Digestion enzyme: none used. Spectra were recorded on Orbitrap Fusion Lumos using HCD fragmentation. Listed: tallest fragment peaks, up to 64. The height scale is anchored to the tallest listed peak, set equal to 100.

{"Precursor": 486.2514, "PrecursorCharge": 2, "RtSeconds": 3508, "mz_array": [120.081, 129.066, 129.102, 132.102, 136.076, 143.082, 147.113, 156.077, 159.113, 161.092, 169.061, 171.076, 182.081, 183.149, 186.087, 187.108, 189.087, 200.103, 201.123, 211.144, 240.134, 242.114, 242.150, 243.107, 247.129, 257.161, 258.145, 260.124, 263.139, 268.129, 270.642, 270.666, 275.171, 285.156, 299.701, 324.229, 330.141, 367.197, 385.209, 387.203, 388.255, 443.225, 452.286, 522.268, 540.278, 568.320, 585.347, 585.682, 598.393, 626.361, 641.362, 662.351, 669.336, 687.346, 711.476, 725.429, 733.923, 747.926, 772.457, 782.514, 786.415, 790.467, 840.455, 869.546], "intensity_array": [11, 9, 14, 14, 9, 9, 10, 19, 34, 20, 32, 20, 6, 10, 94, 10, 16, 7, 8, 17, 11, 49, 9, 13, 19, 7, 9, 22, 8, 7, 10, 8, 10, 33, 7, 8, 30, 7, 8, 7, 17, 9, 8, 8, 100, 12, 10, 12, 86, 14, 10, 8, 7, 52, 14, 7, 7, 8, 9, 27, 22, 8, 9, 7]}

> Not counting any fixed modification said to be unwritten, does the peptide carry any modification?
No modification to report.

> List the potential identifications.
1. GQVFPLSSH (confidence 99%)

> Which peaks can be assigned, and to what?
y1	156.077
y2	243.107
y3	330.141
y4	443.225
y5	540.278
y5^2	270.642
y6	687.346
y7	786.415
b2	186.087
b3	285.156
y5-18	522.268
y6-18	669.336
b2-17	169.061
b3-17	268.129
a3	257.161
int(PL-28)	183.149
int(LS)	201.123
int(PL)	211.144
int(PLSS)	385.209
Imm-F	120.081
Apparently also in the isolation window: TSALPIIQK, 2+, precursor 485.80. Ions: y1 147.113, b2 189.087, b3 260.124, y2 275.171, y3 388.255, y5 598.393, y6 711.476, y7 782.514, y8 869.546